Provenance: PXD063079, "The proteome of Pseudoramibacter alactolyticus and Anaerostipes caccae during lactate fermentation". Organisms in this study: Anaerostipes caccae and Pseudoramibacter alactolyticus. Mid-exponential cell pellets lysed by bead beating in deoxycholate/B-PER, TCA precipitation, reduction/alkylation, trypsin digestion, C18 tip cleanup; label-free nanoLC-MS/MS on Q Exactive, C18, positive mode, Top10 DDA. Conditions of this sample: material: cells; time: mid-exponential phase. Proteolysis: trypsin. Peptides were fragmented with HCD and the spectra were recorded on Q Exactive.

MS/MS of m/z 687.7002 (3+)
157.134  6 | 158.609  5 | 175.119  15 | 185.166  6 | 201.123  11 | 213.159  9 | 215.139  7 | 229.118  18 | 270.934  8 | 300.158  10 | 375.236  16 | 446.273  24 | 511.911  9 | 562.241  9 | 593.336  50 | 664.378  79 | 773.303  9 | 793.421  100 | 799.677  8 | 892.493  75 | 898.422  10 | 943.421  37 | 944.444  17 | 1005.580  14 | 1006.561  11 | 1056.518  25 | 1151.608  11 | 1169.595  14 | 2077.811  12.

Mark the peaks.
157.134 a2+ | 175.119 y1+ | 185.166 int. LV-CO | 201.123 int. TV | 213.159 int. LV | 215.139 int. TL | 229.118 int. LD | 300.158 int. VEA | 375.236 y3+ | 446.273 y4+ | 593.336 y5+ | 664.378 y6+ | 793.421 y7+ | 892.493 y8+ | 943.421 b9+ | 1005.580 y9+ | 1056.518 b10+ | 1151.608 b11-H2O+ | 1169.595 b11+

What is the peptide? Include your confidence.
LAQGETLDDLLVEAFATVR (confidence 99%)

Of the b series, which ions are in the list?
b9, b10 and b11.

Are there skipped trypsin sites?
Zero.